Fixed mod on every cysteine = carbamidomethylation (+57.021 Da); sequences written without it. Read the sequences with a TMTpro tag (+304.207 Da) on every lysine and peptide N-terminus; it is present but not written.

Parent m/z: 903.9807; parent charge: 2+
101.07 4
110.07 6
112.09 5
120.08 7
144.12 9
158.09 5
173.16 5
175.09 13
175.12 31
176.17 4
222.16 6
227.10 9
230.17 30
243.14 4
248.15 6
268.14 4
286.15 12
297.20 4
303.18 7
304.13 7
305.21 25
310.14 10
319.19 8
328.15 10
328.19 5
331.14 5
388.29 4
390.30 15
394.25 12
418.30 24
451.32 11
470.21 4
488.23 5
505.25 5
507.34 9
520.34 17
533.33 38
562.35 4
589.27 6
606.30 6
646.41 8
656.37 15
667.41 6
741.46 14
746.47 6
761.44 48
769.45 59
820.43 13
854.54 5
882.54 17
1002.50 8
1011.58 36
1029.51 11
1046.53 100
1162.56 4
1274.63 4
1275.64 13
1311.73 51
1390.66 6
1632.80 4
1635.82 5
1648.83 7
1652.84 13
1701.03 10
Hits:
* LDIDPETITW(ox)QR (0.90)
Mods: oxidation on W10; Calculated mass: 1805.9484 Da; Error: -0.9 ppm; Share of listed intensity explained: 44%; Cleavages seen: 9 of 11; Precursor neutral mass: 1805.947 Da; Order not shown by the fragments: P5-E6, T7-I8
Peak annotations:
- imm(Q), 101.07
- imm(R-NH3), 112.09
- y(1)-NH3, 158.09
- y(1), 175.12
- y(2)-NH3, 286.15
- y(2), 303.18
- tag ion, 305.21
- int. PET-H2O, 310.14
- int. PET, 328.15
- a(1), 390.30
- b(1), 418.30
- y(3)-NH3, 488.23
- y(3), 505.25
- b(2), 533.33
- y(4)-NH3, 589.27
- y(4), 606.30
- b(3), 646.41
- b(4), 761.44
- y(6), 820.43
- y(8), 1046.53
- y(10), 1274.63

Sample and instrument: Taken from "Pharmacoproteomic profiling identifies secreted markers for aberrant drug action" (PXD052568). The sample was obtained from Homo sapiens. Proteolysis: trypsin.